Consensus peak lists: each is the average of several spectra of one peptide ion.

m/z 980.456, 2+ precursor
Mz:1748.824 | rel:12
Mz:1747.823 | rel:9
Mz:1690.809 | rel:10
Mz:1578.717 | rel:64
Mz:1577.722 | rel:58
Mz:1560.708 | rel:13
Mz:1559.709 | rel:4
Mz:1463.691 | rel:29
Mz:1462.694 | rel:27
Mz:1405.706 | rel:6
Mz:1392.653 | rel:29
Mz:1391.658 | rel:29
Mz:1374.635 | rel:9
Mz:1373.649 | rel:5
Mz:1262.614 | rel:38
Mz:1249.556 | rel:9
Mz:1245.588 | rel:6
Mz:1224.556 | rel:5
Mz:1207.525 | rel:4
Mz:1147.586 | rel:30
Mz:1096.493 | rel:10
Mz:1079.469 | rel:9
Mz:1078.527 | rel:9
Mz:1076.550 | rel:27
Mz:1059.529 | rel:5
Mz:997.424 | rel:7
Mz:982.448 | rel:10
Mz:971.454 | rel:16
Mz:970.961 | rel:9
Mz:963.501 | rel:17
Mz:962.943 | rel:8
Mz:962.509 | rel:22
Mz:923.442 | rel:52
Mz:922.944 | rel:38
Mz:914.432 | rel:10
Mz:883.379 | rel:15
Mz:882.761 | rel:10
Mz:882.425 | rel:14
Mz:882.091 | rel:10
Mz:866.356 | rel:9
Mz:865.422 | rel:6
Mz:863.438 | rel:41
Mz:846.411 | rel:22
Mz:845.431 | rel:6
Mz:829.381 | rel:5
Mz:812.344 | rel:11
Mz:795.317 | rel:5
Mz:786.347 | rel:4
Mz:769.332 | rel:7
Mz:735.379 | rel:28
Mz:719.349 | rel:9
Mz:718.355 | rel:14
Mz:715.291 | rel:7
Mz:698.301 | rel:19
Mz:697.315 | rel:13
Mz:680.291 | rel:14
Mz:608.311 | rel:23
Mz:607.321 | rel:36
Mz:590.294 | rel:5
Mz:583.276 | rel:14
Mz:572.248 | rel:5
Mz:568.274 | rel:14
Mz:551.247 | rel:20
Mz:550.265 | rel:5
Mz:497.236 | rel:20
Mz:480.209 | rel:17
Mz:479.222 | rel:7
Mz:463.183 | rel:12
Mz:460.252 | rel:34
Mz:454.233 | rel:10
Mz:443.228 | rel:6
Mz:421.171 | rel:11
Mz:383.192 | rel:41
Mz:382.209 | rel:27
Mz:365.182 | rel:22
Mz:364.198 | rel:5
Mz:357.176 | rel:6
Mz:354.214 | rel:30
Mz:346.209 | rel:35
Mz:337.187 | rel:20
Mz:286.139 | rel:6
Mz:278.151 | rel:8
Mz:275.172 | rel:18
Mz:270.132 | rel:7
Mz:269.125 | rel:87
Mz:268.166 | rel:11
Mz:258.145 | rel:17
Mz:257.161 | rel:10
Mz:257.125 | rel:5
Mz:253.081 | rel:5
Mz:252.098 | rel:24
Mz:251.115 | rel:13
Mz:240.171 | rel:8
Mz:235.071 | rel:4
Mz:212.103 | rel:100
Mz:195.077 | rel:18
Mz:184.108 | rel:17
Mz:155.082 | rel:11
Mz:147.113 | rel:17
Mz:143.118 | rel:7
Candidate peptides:
1. NPGIDAEDAN(deam)VQQFNAQK - very high, 98%
Mods: deamidation on N10; Monoisotopic mass: 1958.8970 Da; Matched intensity: 65%; Bond coverage: 17 of 17; From protein: Acidic protein MsyB (msyB, P25738); Organism: Escherichia coli; Residues the ladder does not order: none
Peak assignments: 147.113: y_1+, 155.082: internal-PG, 184.108: a_2+, 195.077: b_2-NH3+, 212.103: b_2+, 251.115: b_3-H2O+, 252.098: b_3-NH3+, 257.125: internal-QQ, 257.161: y_2-H2O+, 258.145: y_2-NH3+, 268.166: internal-PGI, 269.125: b_3+, 270.132: b_3+ M+1, 275.172: y_2+, 286.139: internal-GID, 346.209: y_3+, 354.214: a_4+, 357.176: internal-GIDA, 364.198: b_4-H2O+, 365.182: b_4-NH3+, 382.209: b_4+, 383.192: internal-PGID, 443.228: y_4-NH3+, 454.233: internal-PGIDA, 460.252: y_4+, 479.222: b_5-H2O+, 480.209: b_5-NH3+, 497.236: b_5+, 550.265: b_6-H2O+, 551.247: b_6-NH3+, 568.274: b_6+, 583.276: internal-PGIDAE, 590.294: y_5-NH3+, 607.321: y_5+, 680.291: b_7-NH3+, 697.315: b_7+, 718.355: y_6-NH3+, 719.349: y_6-NH3+ M+1, 735.379: y_6+, 795.317: b_8-NH3+, 812.344: b_8+, 863.438: y_7+, 866.356: b_9-NH3+, 883.379: b_9+, 914.432: y_17-H2O++, 923.442: y_17++, 962.509: y_8+, 963.501: y_8+ M+1, 971.454: prec-H2O++, 1079.469: b_11-H2O+, 1207.525: b_12-H2O+, 1245.588: y_11-H2O+, 1374.635: y_12-H2O+, 1463.691: y_13+, 1578.717: y_14+, 1748.824: y_16+

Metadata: Source organism: Escherichia coli. The peptide ions were fragmented by HCD.